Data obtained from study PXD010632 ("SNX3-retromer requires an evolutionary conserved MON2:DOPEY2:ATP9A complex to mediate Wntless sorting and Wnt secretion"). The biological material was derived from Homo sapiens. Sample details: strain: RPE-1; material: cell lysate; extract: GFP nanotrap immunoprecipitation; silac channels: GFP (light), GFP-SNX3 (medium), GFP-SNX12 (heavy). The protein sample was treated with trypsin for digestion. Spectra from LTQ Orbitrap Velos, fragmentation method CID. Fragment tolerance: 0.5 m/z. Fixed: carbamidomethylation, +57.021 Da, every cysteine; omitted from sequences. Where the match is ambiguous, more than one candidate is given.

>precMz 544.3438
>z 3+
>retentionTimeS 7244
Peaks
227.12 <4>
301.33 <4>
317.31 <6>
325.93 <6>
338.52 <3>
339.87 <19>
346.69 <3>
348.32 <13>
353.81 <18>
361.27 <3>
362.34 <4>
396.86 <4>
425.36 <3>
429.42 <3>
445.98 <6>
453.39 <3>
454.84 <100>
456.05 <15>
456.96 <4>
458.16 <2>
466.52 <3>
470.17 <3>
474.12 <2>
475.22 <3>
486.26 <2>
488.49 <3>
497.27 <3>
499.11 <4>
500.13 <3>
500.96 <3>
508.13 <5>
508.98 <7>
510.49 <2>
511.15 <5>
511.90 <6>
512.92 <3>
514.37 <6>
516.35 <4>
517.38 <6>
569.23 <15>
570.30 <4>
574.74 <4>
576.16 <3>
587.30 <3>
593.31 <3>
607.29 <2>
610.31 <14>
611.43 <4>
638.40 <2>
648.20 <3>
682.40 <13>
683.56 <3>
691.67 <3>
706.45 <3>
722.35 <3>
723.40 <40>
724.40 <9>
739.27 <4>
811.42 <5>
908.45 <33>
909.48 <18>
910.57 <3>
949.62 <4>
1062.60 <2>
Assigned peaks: 454.84: y8^2, 475.22: b8^2, 569.23: y5, 570.30: y5 M+1, 593.31: b5-NH3, 610.31: b5, 611.43: b5 M+1, 682.40: y6, 683.56: y6 M+1, 723.40: b6, 724.40: b6 M+1, 811.42: y7, 908.45: y8, 909.48: y8 M+1, 949.62: b8, 1062.60: b9
Match: LK(+8.01)VNFLPEIITLSK(+8.01) (prob. 99%)
Chemical formula: C65[13C]12H131N13[15N]4O20; Calculated mass: 1630.0040 Da; Precursor mass error: +3.4 ppm; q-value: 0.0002; Organism: Homo sapiens; Precursor neutral mass: 1630.010 Da; Stretches of unproven order: L1-F5, I10-K14